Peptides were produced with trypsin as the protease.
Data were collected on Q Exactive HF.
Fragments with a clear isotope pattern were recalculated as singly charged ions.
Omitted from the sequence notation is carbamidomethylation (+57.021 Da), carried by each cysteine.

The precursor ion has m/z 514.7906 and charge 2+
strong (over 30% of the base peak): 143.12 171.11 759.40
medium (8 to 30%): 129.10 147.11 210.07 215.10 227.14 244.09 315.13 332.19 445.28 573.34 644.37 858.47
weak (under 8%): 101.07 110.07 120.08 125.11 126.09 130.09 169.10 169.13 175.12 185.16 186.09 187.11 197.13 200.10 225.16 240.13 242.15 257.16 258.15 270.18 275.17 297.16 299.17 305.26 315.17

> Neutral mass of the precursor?
Result 1027.567 Da; calc: (m/z − 1.00728) × 2.

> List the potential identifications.
GLVDAGALGQK
Assignment confidence: 0.99

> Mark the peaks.
immonium Q: 101.07
y1-H2O: 129.10
y1-NH3: 130.09
a2: 143.12
y1: 147.11
b2: 171.11
int GQ: 186.09
int VD-CO: 187.11
int AGA: 200.10
int VD: 215.10
int GAL: 242.15
int DAG: 244.09
y2-H2O: 257.16
y2-NH3: 258.15
b3: 270.18
y2: 275.17
int LGQ: 299.17
int DAGA: 315.13
y3-NH3: 315.17
y3: 332.19
y4: 445.28
y6: 573.34
y7: 644.37
y8: 759.40
y9: 858.47

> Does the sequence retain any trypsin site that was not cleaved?
Count: 0.

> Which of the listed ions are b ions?
b2 and b3.

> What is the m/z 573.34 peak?
The peak at m/z 573.34 comes from y6, that is, the last 6 residues (GALGQK), charge 1+.